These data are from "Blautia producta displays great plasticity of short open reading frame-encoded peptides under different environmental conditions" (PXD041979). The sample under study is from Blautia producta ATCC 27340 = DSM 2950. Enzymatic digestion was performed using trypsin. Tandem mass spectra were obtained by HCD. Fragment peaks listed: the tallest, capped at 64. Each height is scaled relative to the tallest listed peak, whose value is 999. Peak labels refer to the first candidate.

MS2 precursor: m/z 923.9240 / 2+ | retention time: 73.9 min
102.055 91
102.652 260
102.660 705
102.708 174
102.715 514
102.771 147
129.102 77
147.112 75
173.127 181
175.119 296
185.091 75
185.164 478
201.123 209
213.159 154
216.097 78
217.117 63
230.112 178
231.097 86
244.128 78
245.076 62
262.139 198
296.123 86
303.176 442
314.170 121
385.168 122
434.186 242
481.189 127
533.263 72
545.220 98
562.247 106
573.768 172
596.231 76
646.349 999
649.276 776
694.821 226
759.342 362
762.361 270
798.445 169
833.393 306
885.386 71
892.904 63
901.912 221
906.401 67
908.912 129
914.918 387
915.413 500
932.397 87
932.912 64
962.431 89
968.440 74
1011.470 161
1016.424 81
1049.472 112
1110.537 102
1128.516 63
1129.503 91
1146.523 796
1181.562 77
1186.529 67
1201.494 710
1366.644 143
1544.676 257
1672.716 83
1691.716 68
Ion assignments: 175.119 = y(1), 303.176 = y(3), 533.263 = y(5), 646.349 = y(6), 1011.470 = y(9), 1110.537 = y(10), 1366.644 = y(13), 759.342 = y(14)++, 201.123 = b(2), 481.189 = b(4), 1201.494 = b(11), 1544.676 = b(14), 1672.716 = b(16), 173.127 = a(2), 914.918 = prec-H2O++, 915.413 = prec-NH3++, 102.055 = immonium E
Top candidate: SLEEGQAVSYDLTEGAR, carrying a sodium ion in place of a proton (+21.982 Da) at an undetermined site (0.90)
Species: Blautia producta
Neutral mass: 1845.833 Da